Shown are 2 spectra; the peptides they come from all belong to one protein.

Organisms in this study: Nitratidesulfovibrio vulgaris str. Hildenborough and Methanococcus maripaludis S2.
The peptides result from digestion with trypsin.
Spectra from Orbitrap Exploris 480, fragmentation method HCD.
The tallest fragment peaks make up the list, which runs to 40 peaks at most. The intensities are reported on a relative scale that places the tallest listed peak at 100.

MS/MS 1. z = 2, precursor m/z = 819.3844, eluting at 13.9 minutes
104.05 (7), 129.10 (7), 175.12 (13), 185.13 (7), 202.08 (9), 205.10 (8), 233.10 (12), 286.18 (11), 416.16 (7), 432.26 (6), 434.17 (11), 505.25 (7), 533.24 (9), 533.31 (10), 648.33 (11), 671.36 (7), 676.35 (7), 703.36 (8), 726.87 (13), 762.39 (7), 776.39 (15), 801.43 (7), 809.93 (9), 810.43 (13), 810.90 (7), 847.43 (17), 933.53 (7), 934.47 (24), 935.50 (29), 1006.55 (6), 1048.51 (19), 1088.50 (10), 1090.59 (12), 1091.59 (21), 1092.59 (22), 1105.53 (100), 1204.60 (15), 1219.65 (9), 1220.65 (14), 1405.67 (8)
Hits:
- MTSNVGNSAQDTSGLR - 0.99
Interpreted peaks: y1 +R = 175.12, y4 +SGL = 432.26, y5 +T = 533.31, y6 +D = 648.33, y7 +Q = 776.39, y8 +A = 847.43, y9 +S = 934.47, y10 +N = 1048.51, y11 +G = 1105.53, y12 +V = 1204.60, y14 +SN = 1405.67, b2 +MT = 233.10, b4 +SN = 434.17, b5 +V = 533.24, y11-NH3 = 1088.50, b4-H2O = 416.16, a2 = 205.10, a5 = 505.25, int. SN = 202.08, immonium M = 104.05

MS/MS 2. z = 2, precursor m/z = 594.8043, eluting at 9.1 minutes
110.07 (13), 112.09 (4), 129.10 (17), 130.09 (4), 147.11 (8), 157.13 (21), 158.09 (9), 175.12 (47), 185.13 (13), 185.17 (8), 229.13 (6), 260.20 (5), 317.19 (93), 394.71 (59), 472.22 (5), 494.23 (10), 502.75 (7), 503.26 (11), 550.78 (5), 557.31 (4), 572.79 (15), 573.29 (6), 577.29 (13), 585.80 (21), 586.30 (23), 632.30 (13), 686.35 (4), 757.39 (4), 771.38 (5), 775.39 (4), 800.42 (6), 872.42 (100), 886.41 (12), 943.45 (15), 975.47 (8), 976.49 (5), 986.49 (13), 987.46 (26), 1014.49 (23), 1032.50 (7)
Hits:
- ALTDREADAAR - 0.99
Interpreted peaks: y1 +R = 175.12, y3 +AA = 317.19, y5 +AD = 503.26, y6 +E = 632.30, y7(2+) +R = 394.71, y9(2+) +TD = 502.75, b2 +AL = 185.13, b5 +TDR = 557.31, b6 +E = 686.35, b7 +A = 757.39, b8 +D = 872.42, b9 +A = 943.45, b10 +A = 1014.49, y1-NH3 = 158.09, y2-NH3 = 229.13, y7-NH3 = 771.38, y8-NH3 = 886.41, y9-NH3 = 987.46, y9-NH3(2+) = 494.23, y10-NH3(2+) = 550.78, a2 = 157.13, a10 = 986.49, prec-H2O(2+) = 585.80, prec-NH3(2+) = 586.30, int. DREA = 472.22, immonium R-NH3 = 112.09

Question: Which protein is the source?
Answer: YhaN AAA domain-containing protein (DVU_0069, Q72FZ4, Nitratidesulfovibrio vulgaris).

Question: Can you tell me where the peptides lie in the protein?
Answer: MTSNVGNSAQDTSGLR (634-649), ALTDREADAAR (914-924).

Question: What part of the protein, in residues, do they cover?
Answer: 27 of 1467 residues covered (2%).